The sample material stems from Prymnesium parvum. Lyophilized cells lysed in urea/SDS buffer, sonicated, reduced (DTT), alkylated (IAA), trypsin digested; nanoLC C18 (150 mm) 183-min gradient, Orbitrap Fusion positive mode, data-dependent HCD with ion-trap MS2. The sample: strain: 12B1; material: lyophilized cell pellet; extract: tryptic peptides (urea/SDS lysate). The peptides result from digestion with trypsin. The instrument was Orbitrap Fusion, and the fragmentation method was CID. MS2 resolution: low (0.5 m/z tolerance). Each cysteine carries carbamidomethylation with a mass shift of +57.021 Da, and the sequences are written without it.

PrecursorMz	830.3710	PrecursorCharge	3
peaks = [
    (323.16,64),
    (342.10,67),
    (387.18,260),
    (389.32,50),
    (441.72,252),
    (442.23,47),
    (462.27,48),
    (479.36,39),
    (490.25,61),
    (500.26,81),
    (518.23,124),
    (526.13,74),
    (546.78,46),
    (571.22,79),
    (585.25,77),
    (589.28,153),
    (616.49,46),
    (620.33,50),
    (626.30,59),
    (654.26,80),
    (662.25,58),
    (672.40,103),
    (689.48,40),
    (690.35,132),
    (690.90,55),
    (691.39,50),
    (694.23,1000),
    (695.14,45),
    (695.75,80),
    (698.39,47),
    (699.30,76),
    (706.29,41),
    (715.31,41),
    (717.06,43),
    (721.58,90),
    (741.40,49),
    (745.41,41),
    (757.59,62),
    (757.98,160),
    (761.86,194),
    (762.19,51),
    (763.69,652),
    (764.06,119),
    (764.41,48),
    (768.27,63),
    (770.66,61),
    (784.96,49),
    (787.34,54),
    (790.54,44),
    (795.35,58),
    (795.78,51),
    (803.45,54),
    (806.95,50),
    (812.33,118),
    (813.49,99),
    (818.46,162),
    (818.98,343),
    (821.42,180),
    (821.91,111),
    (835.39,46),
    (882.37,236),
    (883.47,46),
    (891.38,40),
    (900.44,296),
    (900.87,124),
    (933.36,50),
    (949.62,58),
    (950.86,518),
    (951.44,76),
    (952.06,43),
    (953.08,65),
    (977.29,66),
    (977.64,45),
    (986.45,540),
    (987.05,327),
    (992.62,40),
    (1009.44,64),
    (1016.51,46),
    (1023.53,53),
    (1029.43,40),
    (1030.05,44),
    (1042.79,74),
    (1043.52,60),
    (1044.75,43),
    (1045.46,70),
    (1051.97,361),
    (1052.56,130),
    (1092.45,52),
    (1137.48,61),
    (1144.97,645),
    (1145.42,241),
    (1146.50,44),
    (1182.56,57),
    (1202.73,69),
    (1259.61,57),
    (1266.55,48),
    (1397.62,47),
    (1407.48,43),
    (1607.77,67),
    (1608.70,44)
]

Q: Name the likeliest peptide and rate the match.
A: SIWMATYNPSDMPIPAEDDHAK - very high

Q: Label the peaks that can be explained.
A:
b3: 387.18
y8++: 441.72
b4-H2O: 500.26
b4: 518.23
b5-H2O: 571.22
y5: 585.25
b5: 589.28
b6-H2O: 672.40
b6: 690.35
b12++: 699.30
y14++: 761.86
y20+++: 763.69
y7-NH3: 768.27
y15++: 818.98
b7-H2O: 835.39
y8: 882.37
y8 13C: 883.47
y16++: 900.44
y17++: 950.86
y18++: 986.45
y19++: 1051.97
y10: 1092.45
y20++: 1144.97
b11: 1266.55
b12: 1397.62
b14: 1607.77
b14 13C: 1608.70

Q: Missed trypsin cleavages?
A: No missed cleavages.

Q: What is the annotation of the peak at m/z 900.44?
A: That's y16++ at m/z 900.44, in other words the last 16 residues (YNPSDMPIPAEDDHAK), charge 2+.

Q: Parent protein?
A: Arf-GAP domain-containing protein (AB1Y20_007531, A0AB34IXX8), residues 87 to 108.